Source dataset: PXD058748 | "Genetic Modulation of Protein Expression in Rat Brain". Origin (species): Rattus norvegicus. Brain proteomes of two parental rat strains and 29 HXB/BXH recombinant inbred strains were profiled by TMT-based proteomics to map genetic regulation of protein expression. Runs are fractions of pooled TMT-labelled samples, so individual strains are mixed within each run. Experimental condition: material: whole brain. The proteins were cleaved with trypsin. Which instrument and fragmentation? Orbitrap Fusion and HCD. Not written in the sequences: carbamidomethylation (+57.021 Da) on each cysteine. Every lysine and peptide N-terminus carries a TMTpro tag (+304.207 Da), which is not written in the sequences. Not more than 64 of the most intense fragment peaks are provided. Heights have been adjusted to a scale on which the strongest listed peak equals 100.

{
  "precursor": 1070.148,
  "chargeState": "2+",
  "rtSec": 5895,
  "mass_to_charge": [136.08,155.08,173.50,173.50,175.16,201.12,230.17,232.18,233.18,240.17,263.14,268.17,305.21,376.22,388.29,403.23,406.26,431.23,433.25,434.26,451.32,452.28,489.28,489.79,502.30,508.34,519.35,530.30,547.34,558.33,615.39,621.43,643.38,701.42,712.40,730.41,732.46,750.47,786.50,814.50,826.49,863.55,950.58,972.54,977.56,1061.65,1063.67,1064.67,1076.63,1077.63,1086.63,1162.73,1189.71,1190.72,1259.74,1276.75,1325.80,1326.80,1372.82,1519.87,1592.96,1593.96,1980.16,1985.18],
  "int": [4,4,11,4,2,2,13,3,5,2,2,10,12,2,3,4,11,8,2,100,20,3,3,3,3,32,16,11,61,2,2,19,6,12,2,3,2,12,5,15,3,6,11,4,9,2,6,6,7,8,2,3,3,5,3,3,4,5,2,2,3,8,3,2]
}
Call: EIPGIYVLSLEIGK
ID confidence: firm
Mods: only the fixed ones | Calculated monoisotopic mass: 2138.2848 Da | Intensity explained: 81% | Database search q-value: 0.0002 | Protein's organism: Rattus norvegicus | Observed mass: 2138.281 Da | Order taken from the database: P3-G4
Identified fragments: b1 (434.26), b2 (547.34), y2 (508.34), y1 (451.32), y3 (621.43), a2 (519.35), b5 (814.50), cleaved tag (305.21), y4 (750.47), b4 (701.42), a1 (406.26), y6 (950.58), internal PGIYV (530.30), internal IPG (268.17), b6 (977.56), internal PGIY (431.23), b7 isotope (1077.63), b7 (1076.63), internal PGIYVL (643.38), y7 isotope (1064.67), y5 (863.55), y7 (1063.67), a5 (786.50), y9 isotope (1326.80), internal PG (155.08), immonium Y (136.08), y9 (1325.80), y12 (1592.96), b8 (1189.71), y8 (1162.73), b9 (1276.75), precursor-NH3^2+ (1061.65), internal LS (201.12), y4-H2O (732.46), internal YV (263.14), internal IYV (376.22)